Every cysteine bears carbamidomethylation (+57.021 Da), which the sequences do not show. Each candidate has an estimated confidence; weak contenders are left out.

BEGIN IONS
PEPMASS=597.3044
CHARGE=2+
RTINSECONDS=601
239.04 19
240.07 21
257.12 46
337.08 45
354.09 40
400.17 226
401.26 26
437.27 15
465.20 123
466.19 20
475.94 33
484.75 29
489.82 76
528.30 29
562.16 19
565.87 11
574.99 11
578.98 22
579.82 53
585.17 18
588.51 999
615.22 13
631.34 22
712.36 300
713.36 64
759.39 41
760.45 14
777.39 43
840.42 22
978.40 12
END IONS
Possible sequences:
1) QPQQPSQPQR, 99%
Modified residues: none; Chemical formula: C49H80N18O17; Theoretical neutral mass: 1192.5949 Da; Mass error: -0.5 ppm; Backbone bonds with an ion: 5 of 9; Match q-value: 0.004; Specificity: one end was not made by the enzyme; Order not shown by the fragments: Q1-P2, P5-S6, P8-R10
Peaks accounted for:
mz,ion
337.08,b3-NH3
354.09,b3
400.17,y3
401.26,y3 iso1
465.20,b4-NH3
466.19,b4-NH3 iso1
484.75,y8++
528.30,y4
588.51,p-H2O++
712.36,y6
713.36,y6 iso1
777.39,b7-NH3
840.42,y7

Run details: MS2 spectra: CID, acquired on Orbitrap Fusion ETD. Expect fragment mass errors of up to 0.5 m/z. Material: synthetic peptides.